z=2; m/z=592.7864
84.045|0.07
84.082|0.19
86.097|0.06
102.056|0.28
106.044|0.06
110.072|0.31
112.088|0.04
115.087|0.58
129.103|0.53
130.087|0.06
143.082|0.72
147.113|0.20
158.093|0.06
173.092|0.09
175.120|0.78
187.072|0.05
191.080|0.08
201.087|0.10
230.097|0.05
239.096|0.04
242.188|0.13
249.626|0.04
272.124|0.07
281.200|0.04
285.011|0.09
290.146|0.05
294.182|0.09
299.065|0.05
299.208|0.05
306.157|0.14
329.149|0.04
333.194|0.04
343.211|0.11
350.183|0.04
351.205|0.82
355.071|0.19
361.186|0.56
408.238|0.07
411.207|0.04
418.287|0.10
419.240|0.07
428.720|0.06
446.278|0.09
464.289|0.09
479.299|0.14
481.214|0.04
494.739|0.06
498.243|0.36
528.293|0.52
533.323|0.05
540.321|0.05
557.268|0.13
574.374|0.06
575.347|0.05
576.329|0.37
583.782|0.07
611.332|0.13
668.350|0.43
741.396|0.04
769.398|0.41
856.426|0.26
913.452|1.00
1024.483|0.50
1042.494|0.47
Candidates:
1. AAEGSTGLHADR | 99%
Modified residues: none | Elemental formula: C47H77N17O19 | Calculated mass: 1183.5582 Da | Intensity explained: 62% | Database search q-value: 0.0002 | Protein's organism: Streptomyces rimosus
Ions assigned:
84.045|0.07 [Imm-E-H2O]
84.082|0.19 [unknown]
86.097|0.06 [Imm-L/I]
102.056|0.28 [Imm-E]
106.044|0.06 [unknown]
110.072|0.31 [Imm-H]
112.088|0.04 [Imm-R-NH3]
115.087|0.58 [a2]
129.103|0.53 [unknown]
130.087|0.06 [unknown]
143.082|0.72 [b2]
147.113|0.20 [unknown]
158.093|0.06 [y1-NH3]
173.092|0.09 [internal AE-CO]
175.120|0.78 [y1]
187.072|0.05 [internal EG]
191.080|0.08 [unknown]
201.087|0.10 [internal AE]
230.097|0.05 [unknown]
239.096|0.04 [unknown]
242.188|0.13 [unknown]
249.626|0.04 [unknown]
272.124|0.07 [b3]
281.200|0.04 [unknown]
285.011|0.09 [unknown]
290.146|0.05 [y2]
294.182|0.09 [unknown]
299.065|0.05 [unknown]
299.208|0.05 [unknown]
306.157|0.14 [unknown]
329.149|0.04 [b4]
333.194|0.04 [unknown]
343.211|0.11 [unknown]
350.183|0.04 [unknown]
351.205|0.82 [unknown]
355.071|0.19 [unknown]
361.186|0.56 [y3]
408.238|0.07 [unknown]
411.207|0.04 [unknown]
418.287|0.10 [unknown]
419.240|0.07 [unknown]
428.720|0.06 [y8^2]
446.278|0.09 [unknown]
464.289|0.09 [unknown]
479.299|0.14 [unknown]
481.214|0.04 [y4-NH3]
494.739|0.06 [unknown]
498.243|0.36 [y4]
528.293|0.52 [unknown]
533.323|0.05 [unknown]
540.321|0.05 [unknown]
557.268|0.13 [y11^2]
574.374|0.06 [unknown]
575.347|0.05 [unknown]
576.329|0.37 [unknown]
583.782|0.07 [precursor-H2O^2]
611.332|0.13 [y5]
668.350|0.43 [y6]
741.396|0.04 [unknown]
769.398|0.41 [y7]
856.426|0.26 [y8]
913.452|1.00 [y9]
1024.483|0.50 [y10-H2O]
1042.494|0.47 [y10]

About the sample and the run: The sample originates from Streptomyces rimosus subsp. rimosus. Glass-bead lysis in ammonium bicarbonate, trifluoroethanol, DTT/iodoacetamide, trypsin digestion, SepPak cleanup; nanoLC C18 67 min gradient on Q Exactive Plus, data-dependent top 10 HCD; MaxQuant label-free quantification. The sample was digested using trypsin. Peaks come from MaxQuant's processed lists, in which most multiply charged fragments are given as 1+.